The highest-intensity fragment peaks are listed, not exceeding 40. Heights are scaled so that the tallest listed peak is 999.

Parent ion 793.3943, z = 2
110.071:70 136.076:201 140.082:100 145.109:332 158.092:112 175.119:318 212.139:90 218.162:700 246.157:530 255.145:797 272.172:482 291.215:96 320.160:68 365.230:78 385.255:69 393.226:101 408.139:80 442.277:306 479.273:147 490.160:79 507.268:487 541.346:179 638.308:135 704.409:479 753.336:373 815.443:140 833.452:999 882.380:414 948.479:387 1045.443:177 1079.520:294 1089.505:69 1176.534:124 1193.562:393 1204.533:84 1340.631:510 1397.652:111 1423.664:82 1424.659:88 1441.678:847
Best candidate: [iTRAQ4plex]-TFNMDEYVGLPR (near certain, 99%)
Mods: an iTRAQ 4-plex tag on the N-terminus | Elemental formula: C68[13C]3H108N17[15N]O21S | Bonds covered: 11 of 11 | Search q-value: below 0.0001 | Precursor neutral mass: 1584.774 Da
Annotation:
136.076  immonium Y
145.109  intact tag
158.092  y1-17
175.119  y1
218.162  a1
246.157  b1
255.145  y2-17
272.172  y2
320.160  internal-YVG
365.230  a2
385.255  y3
393.226  b2
408.139  internal-DEY
442.277  y4
479.273  a3
490.160  internal-NMDE
507.268  b3
541.346  y5
638.308  b4
704.409  y6
753.336  b5
815.443  y7-18
833.452  y7
882.380  b6
948.479  y8
1045.443  b7
1079.520  y9
1176.534  y10-17
1193.562  y10
1340.631  y11

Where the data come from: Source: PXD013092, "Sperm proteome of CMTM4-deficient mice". Derived from Mus musculus. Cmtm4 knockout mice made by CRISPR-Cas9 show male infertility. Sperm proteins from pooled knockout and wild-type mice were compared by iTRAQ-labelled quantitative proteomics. The enzyme used for digestion was trypsin. MS/MS acquired on Q Exactive.